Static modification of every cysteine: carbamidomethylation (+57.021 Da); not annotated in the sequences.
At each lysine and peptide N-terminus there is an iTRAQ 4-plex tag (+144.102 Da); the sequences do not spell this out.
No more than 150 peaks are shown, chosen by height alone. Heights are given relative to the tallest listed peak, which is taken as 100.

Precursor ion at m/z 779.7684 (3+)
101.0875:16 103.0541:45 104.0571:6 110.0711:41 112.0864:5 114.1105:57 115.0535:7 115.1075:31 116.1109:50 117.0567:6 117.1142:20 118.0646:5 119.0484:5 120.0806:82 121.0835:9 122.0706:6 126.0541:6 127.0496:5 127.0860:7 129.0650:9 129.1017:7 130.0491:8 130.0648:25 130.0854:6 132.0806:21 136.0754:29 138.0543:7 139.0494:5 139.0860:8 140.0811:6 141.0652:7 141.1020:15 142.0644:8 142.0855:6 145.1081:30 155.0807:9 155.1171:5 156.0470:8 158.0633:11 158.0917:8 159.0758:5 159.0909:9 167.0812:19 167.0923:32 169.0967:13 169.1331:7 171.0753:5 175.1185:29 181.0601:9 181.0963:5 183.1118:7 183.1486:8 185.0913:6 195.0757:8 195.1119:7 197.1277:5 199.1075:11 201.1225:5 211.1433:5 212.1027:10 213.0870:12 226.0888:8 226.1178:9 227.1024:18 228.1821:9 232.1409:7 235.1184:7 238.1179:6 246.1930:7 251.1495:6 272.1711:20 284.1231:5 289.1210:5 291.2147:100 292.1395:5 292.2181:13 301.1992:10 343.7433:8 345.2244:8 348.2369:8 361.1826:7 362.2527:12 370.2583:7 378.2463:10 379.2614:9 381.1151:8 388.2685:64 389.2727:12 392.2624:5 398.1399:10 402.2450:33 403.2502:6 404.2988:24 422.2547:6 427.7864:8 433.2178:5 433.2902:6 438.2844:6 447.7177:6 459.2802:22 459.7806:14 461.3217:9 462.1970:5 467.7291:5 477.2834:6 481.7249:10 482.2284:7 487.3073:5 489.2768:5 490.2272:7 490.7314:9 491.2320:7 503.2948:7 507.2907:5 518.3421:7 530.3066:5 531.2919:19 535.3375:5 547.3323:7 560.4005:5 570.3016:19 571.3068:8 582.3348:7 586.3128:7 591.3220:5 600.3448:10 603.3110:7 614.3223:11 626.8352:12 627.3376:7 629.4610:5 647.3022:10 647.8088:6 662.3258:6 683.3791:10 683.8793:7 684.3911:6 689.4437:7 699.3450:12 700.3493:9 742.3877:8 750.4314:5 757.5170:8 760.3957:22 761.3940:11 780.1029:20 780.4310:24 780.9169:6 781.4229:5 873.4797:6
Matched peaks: 175.12 y1 +R, 560.40 y3 +LK, 689.44 y4 +E, 459.28 y6++ +VE, 626.84 y9++ +YGD, 683.38 y10++ +L, 232.14 b1 +S, 345.22 b2 +L, 402.25 b3 +G, 531.29 b4 +E, 760.40 b6 +TQ, 873.48 b7 +L, 158.09 y1-NH3, 614.32 b5-H2O, 742.39 b6-H2O, 503.29 a4, 112.09 immonium R-NH3, 136.08 immonium Y, 145.11 tag ion, 114.11 tag reporter, 115.11 tag reporter, 116.11 tag reporter, 117.11 tag reporter, 403.25 b3 isotope, 459.78 y6++ isotope, 627.34 y9++ isotope, 683.88 y10++ isotope, 761.39 b6 isotope
Call: SLGETQLVLYGDVEELKR - 99%
Modified residues: only the fixed ones; Chemical formula: C98[13C]6H173N25[15N]2O33; Explained intensity: 26%; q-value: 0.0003; From protein: Cytoskeleton-associated protein 4 (CKAP4, Q07065); Species: Homo sapiens; Observed mass: 2336.283 Da

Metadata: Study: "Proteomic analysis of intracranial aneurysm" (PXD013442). Species sampled: Homo sapiens. Sample conditions: material: brain vessel tissue; groups in itraq mix: control and three intracranial aneurysm subgroups (pooled). Enzymatic digestion was performed using trypsin. Which instrument and fragmentation? LTQ Orbitrap and HCD.